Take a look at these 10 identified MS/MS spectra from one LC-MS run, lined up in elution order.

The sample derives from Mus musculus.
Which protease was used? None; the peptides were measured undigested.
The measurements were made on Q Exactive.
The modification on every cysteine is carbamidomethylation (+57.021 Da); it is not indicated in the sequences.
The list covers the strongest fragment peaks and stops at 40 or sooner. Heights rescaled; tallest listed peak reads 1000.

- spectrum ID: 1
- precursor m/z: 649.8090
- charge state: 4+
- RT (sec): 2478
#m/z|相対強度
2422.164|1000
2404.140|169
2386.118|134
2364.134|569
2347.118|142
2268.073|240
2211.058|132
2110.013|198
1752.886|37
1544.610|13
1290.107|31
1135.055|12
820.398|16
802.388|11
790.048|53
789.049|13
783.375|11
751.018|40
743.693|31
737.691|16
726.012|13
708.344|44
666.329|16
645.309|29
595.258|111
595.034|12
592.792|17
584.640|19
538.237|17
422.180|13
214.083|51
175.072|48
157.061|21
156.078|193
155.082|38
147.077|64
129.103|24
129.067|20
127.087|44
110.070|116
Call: SSGPGTNEDLEQRQFNKLGSASHH
Assignment confidence: 90%
Modified residues: none | Bond coverage: 10 of 23 | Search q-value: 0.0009 | From protein: Gastrin (Gast, P48757) | Position in protein: 33-56
Peak assignments: 110.070 -> Imm-H | 127.087 -> internal GP-CO | 147.077 -> a2 | 155.082 -> internal GP | 156.078 -> y1 | 157.061 -> b2-H2O | 175.072 -> b2 | 214.083 -> b3-H2O | 538.237 -> y5 | 584.640 -> y15+++ | 595.258 -> y6 | 645.309 -> parent-H2O++++ | 708.344 -> y7 | 737.691 -> y19+++ | 789.049 -> y21+++ | 2110.013 -> y18 | 2211.058 -> y19 | 2268.073 -> y20 | 2347.118 -> y21-H2O | 2404.140 -> y22-H2O | 2422.164 -> y22

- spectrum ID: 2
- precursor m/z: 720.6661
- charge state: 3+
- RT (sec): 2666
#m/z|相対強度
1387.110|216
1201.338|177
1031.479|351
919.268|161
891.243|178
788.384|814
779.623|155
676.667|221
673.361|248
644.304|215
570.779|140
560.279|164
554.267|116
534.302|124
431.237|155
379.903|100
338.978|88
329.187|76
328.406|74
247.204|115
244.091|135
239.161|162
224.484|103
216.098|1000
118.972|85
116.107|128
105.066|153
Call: SQLQDASSGPGTNEDLEQRQ
Assignment confidence: 90%
Modified residues: none | Bond coverage: 7 of 19 | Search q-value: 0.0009 | From protein: Gastrin (Gast, P48757) | Position in protein: 27-46
Peak assignments: 216.098 -> b2 | 244.091 -> internal QD | 329.187 -> b3 | 431.237 -> y3 | 560.279 -> y4 | 673.361 -> y5 | 788.384 -> y6 | 1031.479 -> y8

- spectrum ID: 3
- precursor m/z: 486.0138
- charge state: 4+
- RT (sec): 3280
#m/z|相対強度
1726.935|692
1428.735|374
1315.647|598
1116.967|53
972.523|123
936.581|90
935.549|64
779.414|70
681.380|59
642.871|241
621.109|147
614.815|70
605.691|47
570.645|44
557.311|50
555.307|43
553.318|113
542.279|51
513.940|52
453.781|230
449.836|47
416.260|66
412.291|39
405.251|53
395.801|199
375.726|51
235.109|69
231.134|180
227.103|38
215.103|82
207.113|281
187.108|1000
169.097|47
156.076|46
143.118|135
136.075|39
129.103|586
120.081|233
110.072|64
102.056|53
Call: DVGIKLSGAQYQQHGRAL
Assignment confidence: 90%
Modified residues: none | Bond coverage: 8 of 17 | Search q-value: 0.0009 | From protein: Appetite-regulating hormone (Ghrl, Q9EQX0) | Position in protein: 81-98
Peak assignments: 110.072 -> Imm-H | 136.075 -> Imm-Y | 187.108 -> a2 | 215.103 -> b2 | 412.291 -> internal GIKL | 416.260 -> y4 | 542.279 -> y9-NH3++ | 553.318 -> y5 | 557.311 -> y15+++ | 614.815 -> y11++ | 681.380 -> y6 | 1315.647 -> y12 | 1428.735 -> y13 | 1726.935 -> y16

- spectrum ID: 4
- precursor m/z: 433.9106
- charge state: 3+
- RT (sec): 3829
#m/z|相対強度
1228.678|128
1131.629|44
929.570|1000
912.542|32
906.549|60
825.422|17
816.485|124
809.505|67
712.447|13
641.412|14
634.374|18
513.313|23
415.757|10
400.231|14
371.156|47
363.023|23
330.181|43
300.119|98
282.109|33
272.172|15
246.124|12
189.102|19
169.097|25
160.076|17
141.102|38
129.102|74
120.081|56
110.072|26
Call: APPHSLPVTGAPR
Assignment confidence: 90%
Modified residues: none | Bond coverage: 4 of 12 | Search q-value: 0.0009 | From protein: Ras-associating and dilute domain-containing protein (Radil, Q69Z89) | Position in protein: 886-898
Peak assignments: 110.072 -> Imm-H | 141.102 -> a2 | 169.097 -> b2 | 272.172 -> y2 | 400.231 -> y4 | 1131.629 -> y11 | 1228.678 -> y12

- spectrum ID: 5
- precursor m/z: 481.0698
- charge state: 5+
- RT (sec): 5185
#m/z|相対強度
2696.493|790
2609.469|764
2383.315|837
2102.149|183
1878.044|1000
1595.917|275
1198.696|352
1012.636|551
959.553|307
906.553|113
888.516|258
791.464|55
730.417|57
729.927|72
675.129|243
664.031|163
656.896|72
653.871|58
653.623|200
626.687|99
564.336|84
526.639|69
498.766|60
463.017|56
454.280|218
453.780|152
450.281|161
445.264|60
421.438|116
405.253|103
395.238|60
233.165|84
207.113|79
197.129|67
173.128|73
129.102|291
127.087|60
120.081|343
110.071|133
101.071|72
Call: QLGPQGPQHFIADLSKKQRPR
Assignment confidence: 90%
Modified residues: none | Bond coverage: 8 of 20 | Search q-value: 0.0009 | From protein: Gastrin (Gast, P48757) | Position in protein: 59-79
Peak assignments: 101.071 -> a1 | 110.071 -> Imm-H | 120.081 -> Imm-F | 421.438 -> y18^5 | 450.281 -> y7++ | 564.336 -> y9++ | 626.687 -> y16+++ | 729.927 -> y12++ | 1012.636 -> y8 | 1198.696 -> y10 | 1595.917 -> y13 | 1878.044 -> y16

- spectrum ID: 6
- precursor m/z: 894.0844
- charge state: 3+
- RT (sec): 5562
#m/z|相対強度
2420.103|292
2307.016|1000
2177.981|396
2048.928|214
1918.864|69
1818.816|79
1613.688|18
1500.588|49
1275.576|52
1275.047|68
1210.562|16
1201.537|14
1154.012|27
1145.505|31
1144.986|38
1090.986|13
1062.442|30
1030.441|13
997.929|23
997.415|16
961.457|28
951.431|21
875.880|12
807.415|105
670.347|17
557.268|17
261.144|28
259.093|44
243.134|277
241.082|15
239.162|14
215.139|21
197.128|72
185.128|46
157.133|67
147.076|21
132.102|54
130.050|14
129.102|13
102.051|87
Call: ALEGWLHPEDRGQAEETEEELEI
Assignment confidence: 90%
Modified residues: none | Bond coverage: 9 of 22 | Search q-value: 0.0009 | From protein: Appetite-regulating hormone (Ghrl, Q9EQX0) | Position in protein: 52-74
Peak assignments: 132.102 -> y1 | 157.133 -> a2 | 185.128 -> b2 | 241.082 -> internal EE-H2O | 243.134 -> y2-H2O | 259.093 -> internal EE | 261.144 -> y2 | 557.268 -> b5 | 670.347 -> b6 | 807.415 -> b7 | 951.431 -> b17-H2O++ | 1145.505 -> b20-NH3++ | 1154.012 -> b20++ | 1201.537 -> b21-H2O++ | 1210.562 -> b21++ | 2048.928 -> b18 | 2177.981 -> b19 | 2307.016 -> b20 | 2420.103 -> b21

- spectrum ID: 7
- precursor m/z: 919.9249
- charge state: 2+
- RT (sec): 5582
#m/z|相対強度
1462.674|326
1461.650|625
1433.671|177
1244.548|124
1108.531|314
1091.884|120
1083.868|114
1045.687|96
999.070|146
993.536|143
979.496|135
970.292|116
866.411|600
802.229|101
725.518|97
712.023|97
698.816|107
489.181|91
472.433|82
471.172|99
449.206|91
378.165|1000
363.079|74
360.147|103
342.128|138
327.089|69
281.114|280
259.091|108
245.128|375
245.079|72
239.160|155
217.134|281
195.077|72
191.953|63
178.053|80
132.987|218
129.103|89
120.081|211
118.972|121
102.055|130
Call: ETEEELEIRFNAPFD
Assignment confidence: 99%
Modified residues: none | Bond coverage: 8 of 14 | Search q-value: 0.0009 | From protein: Appetite-regulating hormone (Ghrl, Q9EQX0) | Position in protein: 67-81
Peak assignments: 102.055 -> a1 | 120.081 -> Imm-F | 217.134 -> internal PF-CO | 245.128 -> internal PF | 259.091 -> internal EE | 281.114 -> y2 | 342.128 -> b3-H2O | 360.147 -> b3 | 378.165 -> y3 | 449.206 -> y4 | 471.172 -> b4-H2O | 489.181 -> b4 | 866.411 -> y7 | 979.496 -> y8 | 1108.531 -> y9 | 1462.674 -> y12-NH3

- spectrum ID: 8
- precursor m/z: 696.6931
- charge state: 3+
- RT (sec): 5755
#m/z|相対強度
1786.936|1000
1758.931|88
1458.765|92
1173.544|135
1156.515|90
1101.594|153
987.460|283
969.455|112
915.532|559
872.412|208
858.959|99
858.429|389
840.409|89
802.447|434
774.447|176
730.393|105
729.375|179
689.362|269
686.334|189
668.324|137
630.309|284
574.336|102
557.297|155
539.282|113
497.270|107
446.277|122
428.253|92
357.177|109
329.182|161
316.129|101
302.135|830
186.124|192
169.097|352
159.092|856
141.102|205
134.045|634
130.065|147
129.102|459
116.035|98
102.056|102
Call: GKFLQDILWEEVKEAPAD
Assignment confidence: 99%
Modified residues: none | Bond coverage: 12 of 17 | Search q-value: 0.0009 | From protein: Appetite-regulating hormone (Ghrl, Q9EQX0) | Position in protein: 99-116
Peak assignments: 102.056 -> Imm-E | 116.035 -> y1-H2O | 134.045 -> y1 | 159.092 -> Imm-W | 169.097 -> b2-NH3 | 186.124 -> b2 | 302.135 -> y3 | 316.129 -> internal WE | 329.182 -> internal KEA | 357.177 -> internal LQD | 428.253 -> internal VKEA | 446.277 -> b4 | 574.336 -> b5 | 630.309 -> y6 | 689.362 -> b6 | 729.375 -> y7 | 774.447 -> a7 | 802.447 -> b7 | 840.409 -> y8-H2O | 858.429 -> y8 | 915.532 -> b8 | 969.455 -> y9-H2O | 987.460 -> y9 | 1156.515 -> y10-NH3 | 1173.544 -> y10 | 1458.765 -> b12 | 1786.936 -> b15

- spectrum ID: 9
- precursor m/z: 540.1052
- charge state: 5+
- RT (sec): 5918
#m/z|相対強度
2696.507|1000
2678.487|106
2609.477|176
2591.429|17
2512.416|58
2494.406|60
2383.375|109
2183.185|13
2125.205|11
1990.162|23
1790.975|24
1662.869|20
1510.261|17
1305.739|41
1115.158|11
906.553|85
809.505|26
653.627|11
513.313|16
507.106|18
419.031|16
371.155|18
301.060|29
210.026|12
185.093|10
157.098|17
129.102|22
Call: SPEHQKAQQRKESKKPPAKLQPR
Assignment confidence: 90%
Modified residues: none | Bond coverage: 8 of 22 | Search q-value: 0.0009 | From protein: Appetite-regulating hormone (Ghrl, Q9EQX0) | Position in protein: 29-51
Peak assignments: 157.098 -> a2 | 185.093 -> b2 | 513.313 -> y4 | 809.505 -> y7 | 906.553 -> y8 | 1115.158 -> y19-NH3++ | 1662.869 -> b14 | 1790.975 -> b15 | 1990.162 -> y17 | 2383.375 -> y20 | 2494.406 -> y21-H2O | 2512.416 -> y21 | 2591.429 -> y22-H2O | 2609.477 -> y22 | 2696.507 -> parent

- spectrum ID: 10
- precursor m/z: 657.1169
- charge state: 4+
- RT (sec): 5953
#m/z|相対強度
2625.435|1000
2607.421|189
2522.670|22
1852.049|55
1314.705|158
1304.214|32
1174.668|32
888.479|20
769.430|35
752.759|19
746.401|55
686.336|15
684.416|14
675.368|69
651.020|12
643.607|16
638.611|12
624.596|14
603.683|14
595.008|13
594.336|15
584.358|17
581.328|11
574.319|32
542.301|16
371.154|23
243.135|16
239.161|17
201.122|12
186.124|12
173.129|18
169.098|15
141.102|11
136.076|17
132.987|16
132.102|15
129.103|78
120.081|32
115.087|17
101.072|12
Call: APSDPRLRQFLQKSLAAATGKQEL
Assignment confidence: 90%
Modified residues: none | Bond coverage: 10 of 23 | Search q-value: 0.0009 | From protein: Somatostatin (Sst, P60041) | Position in protein: 25-48
Peak assignments: 101.072 -> Imm-Q | 120.081 -> Imm-F | 132.102 -> y1 | 141.102 -> a2 | 169.098 -> b2 | 243.135 -> y2-H2O | 371.154 -> b4 | 542.301 -> b14+++ | 574.319 -> y5 | 603.683 -> b16+++ | 675.368 -> y6 | 746.401 -> y7 | 769.430 -> b13++ | 888.479 -> y9 | 2625.435 -> parent